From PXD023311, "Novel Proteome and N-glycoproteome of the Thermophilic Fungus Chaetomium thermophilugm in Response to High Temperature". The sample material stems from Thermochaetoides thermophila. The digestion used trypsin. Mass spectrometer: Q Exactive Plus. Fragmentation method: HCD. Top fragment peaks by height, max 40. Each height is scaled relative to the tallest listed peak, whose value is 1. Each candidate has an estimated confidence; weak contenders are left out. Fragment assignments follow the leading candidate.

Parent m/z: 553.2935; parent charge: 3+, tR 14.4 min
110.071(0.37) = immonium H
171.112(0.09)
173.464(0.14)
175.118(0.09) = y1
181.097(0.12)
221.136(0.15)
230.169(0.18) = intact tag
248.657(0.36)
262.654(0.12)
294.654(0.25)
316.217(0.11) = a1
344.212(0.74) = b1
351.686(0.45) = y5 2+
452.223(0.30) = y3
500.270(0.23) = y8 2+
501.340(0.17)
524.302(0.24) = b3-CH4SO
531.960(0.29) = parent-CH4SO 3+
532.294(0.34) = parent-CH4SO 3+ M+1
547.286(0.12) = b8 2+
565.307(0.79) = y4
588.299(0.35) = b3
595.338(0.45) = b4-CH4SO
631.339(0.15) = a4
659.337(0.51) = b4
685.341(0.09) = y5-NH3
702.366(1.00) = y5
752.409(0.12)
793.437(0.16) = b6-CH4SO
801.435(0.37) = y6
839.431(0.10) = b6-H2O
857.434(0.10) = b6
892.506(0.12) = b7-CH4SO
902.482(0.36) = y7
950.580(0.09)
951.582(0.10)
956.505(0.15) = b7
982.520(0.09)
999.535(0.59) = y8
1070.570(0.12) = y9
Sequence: [TMT6plex]-NPM[Oxidation]APTVHLNYR - high, 99%
PTMs: a TMT 6/10/11-plex tag on the N-terminus and oxidation on M3; Monoisotopic mass: 1656.8609 Da; Mass error: -1.3 ppm; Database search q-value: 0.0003; Source protein: coproporphyrinogen oxidase (CTHT_0005000, G0RY10); Residues: 129-140; Taxon: Chaetomium thermophilum